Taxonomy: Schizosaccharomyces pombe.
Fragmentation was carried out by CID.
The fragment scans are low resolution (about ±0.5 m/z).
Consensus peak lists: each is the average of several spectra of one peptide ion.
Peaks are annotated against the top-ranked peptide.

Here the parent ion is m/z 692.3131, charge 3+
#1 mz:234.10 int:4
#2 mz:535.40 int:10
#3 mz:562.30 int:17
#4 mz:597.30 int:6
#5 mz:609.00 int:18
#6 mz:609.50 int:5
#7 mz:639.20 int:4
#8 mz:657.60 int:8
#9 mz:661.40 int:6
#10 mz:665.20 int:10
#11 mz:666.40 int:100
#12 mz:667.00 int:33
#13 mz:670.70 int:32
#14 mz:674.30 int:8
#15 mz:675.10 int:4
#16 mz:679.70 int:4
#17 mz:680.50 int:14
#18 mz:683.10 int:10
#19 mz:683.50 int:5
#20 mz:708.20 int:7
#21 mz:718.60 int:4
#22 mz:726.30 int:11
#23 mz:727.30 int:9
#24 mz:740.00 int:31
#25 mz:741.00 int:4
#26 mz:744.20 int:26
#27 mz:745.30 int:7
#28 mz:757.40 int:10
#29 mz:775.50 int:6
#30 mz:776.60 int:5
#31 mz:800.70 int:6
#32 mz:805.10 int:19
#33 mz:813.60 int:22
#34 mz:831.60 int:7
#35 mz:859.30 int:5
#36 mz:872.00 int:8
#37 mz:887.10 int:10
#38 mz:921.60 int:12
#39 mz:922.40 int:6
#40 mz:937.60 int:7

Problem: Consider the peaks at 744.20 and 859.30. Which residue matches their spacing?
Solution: The residue matching the gap of 115.10 is aspartate (D), residue mass 115.03.

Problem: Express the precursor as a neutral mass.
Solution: A neutral mass of 2073.917 Da follows from (m/z − 1.00728) × 3.

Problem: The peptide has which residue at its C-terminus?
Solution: Lysine, K.

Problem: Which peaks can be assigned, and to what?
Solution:
234.10,y2
562.30,y6
661.40,y7
718.60,y8
775.50,y9
535.40,y11^2
609.00,y12^2
666.40,y13^2
740.00,y14^2
813.60,y15^2
887.10,y16^2
937.60,y17^2
597.30,b5
744.20,b6
859.30,b7
872.00,b16^2
921.60,b17^2
726.30,b6-H2O
670.70,b11-H2O^2
757.40,b13^2 or y9-H2O
745.30,b6 isotope

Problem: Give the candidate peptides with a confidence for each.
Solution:
#1 NSTFFFDFM[Oxidation]M[Oxidation]GGVSAAVSK (confident, 99%)

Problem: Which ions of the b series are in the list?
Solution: b5, b6, b7, b16 and b17.